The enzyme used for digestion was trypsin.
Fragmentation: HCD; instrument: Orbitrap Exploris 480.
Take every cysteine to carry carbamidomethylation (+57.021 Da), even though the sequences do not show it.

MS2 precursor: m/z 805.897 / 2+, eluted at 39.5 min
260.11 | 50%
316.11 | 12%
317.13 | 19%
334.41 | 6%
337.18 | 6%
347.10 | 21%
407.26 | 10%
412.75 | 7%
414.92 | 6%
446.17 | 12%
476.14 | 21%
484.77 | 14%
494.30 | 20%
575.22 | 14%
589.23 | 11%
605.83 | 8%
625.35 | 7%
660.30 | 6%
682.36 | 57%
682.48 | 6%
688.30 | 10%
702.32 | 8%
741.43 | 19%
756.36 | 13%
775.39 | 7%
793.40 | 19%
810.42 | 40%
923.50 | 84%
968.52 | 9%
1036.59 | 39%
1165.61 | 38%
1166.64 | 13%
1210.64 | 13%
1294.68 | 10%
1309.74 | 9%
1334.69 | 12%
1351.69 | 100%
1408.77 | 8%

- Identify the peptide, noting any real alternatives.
  VCGEEILQGMSFLK
Est. probability: 0.99
Other candidates: none

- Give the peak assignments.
  260.11 [b2]; 316.11 [internal GEE]; 317.13 [b3]; 347.10 [internal CGE]; 407.26 [y3]; 446.17 [b4]; 476.14 [internal CGEE]; 494.30 [y4]; 575.22 [b5]; 660.30 [a6]; 682.36 [y6]; 688.30 [b6]; 756.36 [y13++]; 793.40 [y7-NH3]; 810.42 [y7]; 923.50 [y8]; 1036.59 [y9]; 1294.68 [y11]; 1351.69 [y12]

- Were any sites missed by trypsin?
  No site was missed.

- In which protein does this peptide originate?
  Iron-containing redox enzyme family protein (BHS09_17395, A0AAE6G095), residues 174 to 187 (not unique: other genes encoding it, 1).

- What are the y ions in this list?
  y3, y4, y6, y7, y8, y9, y11, y12 and y13.